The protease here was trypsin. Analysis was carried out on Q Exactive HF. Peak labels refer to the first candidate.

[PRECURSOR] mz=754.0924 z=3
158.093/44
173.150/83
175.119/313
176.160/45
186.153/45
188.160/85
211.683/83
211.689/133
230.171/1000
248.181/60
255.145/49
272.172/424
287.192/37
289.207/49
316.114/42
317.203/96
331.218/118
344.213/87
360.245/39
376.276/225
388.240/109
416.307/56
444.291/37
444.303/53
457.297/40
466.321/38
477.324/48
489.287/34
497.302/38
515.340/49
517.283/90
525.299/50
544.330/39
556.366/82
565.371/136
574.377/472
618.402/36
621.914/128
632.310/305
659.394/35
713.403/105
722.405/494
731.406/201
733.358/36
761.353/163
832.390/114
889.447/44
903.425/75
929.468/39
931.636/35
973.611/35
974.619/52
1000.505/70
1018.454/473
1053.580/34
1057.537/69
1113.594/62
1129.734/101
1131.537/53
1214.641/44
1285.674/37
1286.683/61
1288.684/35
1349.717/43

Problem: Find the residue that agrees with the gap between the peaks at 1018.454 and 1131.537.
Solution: The distance between the peaks is 113.083, which fits the residue mass of leucine or isoleucine (L/I), 113.084.

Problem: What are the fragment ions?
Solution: [(230.171, "cleaved tag"), (289.207, "a1+"), (316.114, "int(AED)"), (317.203, "b1+"), (360.245, "a2+"), (376.276, "y1+"), (388.240, "b2+"), (466.321, "y4++"), (477.324, "y2+"), (489.287, "a3+"), (517.283, "b3+"), (556.366, "y3-H2O+"), (565.371, "y6++"), (574.377, "y3+"), (621.914, "y7++"), (632.310, "b4+"), (733.358, "a5+"), (761.353, "b5+"), (832.390, "b6+"), (903.425, "b7+"), (931.636, "y4+"), (1018.454, "b8+"), (1129.734, "y6+"), (1131.537, "b9+")]

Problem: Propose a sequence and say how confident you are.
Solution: (tmt)-SAEDEAADLPTK(tmt)PTK(tmt)
P(correct): 99%